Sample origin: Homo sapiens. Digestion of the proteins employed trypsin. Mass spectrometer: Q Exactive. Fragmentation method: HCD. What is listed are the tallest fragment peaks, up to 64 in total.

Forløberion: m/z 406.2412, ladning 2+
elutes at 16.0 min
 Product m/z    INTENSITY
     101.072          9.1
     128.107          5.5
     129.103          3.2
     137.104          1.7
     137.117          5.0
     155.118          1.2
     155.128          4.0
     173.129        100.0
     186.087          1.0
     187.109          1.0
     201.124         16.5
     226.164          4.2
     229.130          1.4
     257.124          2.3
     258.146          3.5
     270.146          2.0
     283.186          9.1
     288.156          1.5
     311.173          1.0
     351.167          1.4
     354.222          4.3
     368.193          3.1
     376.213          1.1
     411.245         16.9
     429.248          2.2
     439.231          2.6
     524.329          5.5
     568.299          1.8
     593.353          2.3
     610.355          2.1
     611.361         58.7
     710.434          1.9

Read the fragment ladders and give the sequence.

Since the precursor at m/z 406.2412 has charge 2+, its neutral mass is 810.468 Da.

With water plus a proton (19.018) as the starting point, the y ladder from the C-terminus reads:
y1 155.128: +136.110 = K(+8.01)
y2 226.164: +71.036 = A
y3 283.186: +57.022 = G
y4 354.222: +71.036 = A
y5 411.245: +57.023 = G
y6 524.329: +113.084 = L/I
y7 611.361: +87.032 = S
y8 710.434: +99.073 = V
MH+ minus the last y ion: 101.04 = T

b-ion series, N-terminus onward, starting at 1.007 (a proton):
b2 201.124: +200.117 = a gap consistent with L/I + S, or T + V
b3 288.156: +87.032 = S

The spectrum matches TVSLGAGAK[+8.0142], whose calculated mass is 810.469 Da. The mass differences alone cannot distinguish L from I.

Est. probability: 99%
Explained peaks: 155.128 y1 | 226.164 y2 | 283.186 y3 | 354.222 y4 | 411.245 y5 | 524.329 y6 | 611.361 y7 | 710.434 y8 | 201.124 b2 | 288.156 b3 | 137.117 y1-H2O | 593.353 y7-H2O | 270.146 b3-H2O | 173.129 a2 | 186.087 internal-GAG | 187.109 internal-VS | 257.124 internal-GAGA | 258.146 internal-SLG